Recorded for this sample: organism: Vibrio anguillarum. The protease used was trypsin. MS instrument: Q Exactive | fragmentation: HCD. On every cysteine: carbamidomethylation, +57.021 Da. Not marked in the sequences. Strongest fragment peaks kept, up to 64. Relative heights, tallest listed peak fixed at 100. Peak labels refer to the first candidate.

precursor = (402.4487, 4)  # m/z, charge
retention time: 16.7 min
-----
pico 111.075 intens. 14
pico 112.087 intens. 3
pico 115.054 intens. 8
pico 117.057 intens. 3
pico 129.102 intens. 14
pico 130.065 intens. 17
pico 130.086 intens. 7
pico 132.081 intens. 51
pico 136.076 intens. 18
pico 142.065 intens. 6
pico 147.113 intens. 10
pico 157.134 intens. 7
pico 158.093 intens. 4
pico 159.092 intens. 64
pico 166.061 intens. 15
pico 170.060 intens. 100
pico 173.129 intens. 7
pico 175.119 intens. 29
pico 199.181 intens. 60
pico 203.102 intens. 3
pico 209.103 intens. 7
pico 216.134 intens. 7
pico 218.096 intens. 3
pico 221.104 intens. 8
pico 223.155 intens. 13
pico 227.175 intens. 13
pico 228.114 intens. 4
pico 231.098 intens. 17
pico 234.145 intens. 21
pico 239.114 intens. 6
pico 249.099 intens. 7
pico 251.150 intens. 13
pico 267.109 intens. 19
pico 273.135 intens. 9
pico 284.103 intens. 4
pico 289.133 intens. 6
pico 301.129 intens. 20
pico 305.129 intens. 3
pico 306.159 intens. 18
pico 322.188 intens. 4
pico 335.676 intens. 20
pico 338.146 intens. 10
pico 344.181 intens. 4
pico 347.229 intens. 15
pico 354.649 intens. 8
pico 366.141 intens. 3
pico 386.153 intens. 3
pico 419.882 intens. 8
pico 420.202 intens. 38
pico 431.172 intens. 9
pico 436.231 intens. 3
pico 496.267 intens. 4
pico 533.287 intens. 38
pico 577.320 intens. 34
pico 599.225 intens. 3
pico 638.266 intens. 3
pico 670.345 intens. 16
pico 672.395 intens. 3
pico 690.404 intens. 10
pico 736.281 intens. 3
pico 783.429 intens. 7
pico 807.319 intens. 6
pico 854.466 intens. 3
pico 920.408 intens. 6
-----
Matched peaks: 112.087 [immonium R-NH3], 136.076 [immonium Y], 158.093 [y1-NH3], 159.092 [immonium W], 175.119 [y1], 289.133 [y2-NH3], 306.159 [y2], 322.188 [internal HAL], 335.676 [y5++], 338.146 [internal EHA], 419.882 [y10+++], 420.202 [y3], 496.267 [y8++], 533.287 [y4], 670.345 [y5], 783.429 [y6], 854.466 [y7]
Possible peptides:
1) WYHEHALHLNMR | 0.99
PTMs: none; Calculated mass: 1605.7623 Da; Share of listed intensity explained: 32%; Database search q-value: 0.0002; Precursor neutral mass: 1605.766 Da; Stretches of unproven order: W1-Y2, H3-E4